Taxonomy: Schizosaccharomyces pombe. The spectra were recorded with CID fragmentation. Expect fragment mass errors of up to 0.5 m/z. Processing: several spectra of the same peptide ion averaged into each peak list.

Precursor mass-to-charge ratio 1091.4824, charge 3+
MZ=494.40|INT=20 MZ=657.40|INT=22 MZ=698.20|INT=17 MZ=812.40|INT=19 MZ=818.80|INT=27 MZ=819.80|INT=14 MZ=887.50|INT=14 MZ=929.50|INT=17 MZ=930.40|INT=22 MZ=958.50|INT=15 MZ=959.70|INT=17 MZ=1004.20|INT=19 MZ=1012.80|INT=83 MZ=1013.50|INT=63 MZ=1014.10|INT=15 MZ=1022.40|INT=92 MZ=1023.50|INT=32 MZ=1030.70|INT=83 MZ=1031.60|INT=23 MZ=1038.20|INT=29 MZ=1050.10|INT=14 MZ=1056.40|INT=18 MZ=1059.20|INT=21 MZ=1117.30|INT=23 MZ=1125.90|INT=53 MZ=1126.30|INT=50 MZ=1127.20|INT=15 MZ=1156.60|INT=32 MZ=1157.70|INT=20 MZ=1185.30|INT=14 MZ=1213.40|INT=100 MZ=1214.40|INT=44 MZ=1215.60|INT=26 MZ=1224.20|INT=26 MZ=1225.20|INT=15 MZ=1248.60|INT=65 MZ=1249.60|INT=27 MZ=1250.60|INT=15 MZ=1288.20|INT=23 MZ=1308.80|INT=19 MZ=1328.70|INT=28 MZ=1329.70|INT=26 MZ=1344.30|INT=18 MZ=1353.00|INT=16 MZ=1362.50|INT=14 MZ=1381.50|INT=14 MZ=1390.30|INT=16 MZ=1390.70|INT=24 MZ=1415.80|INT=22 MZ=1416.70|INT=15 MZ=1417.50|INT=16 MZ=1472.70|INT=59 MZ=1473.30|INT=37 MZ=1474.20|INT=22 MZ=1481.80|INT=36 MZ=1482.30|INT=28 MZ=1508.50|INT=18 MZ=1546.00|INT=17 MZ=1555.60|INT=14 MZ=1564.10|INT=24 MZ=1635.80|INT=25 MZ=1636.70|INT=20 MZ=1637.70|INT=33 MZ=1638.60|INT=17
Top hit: YM[Oxidation]EEEKPVPEPYEYGSDGPEC[Carbamidomethyl]LYSFLK 99%
Modifications: oxidation on M2 and carbamidomethylation on C21; Formula: C148H210N30O50S2; Intensity explained: 56%; From protein: Glucose-6-phosphate 1-dehydrogenase (zwf1, O00091); Residues: 451-477; Order taken from the database: Y1-M2, P7-V8, P9-E10, P11-E13, P19-E20, C21-L22, S24-K27
Explained peaks: 494.40 -> y4, 657.40 -> y5, 698.20 -> b5, 929.50 -> b15++, 930.40 -> y7, 1012.80 -> y17++, 1022.40 -> b8, 1023.50 -> b8 13C, 1030.70 -> b17++, 1050.10 -> b18-H2O++, 1059.20 -> b18++, 1125.90 -> y19++, 1156.60 -> y9, 1157.70 -> y9 13C, 1224.20 -> y21++, 1248.60 -> b10, 1249.60 -> b10 13C, 1288.20 -> y22++, 1308.80 -> b22++, 1328.70 -> y11, 1329.70 -> y11 13C, 1353.00 -> y23++, 1390.30 -> b23++, 1415.80 -> y12, 1416.70 -> y12 13C, 1417.50 -> y24++, 1472.70 -> y13, 1481.80 -> y25++, 1635.80 -> y14, 1636.70 -> y14 13C, 1637.70 -> b13, 1638.60 -> b13 13C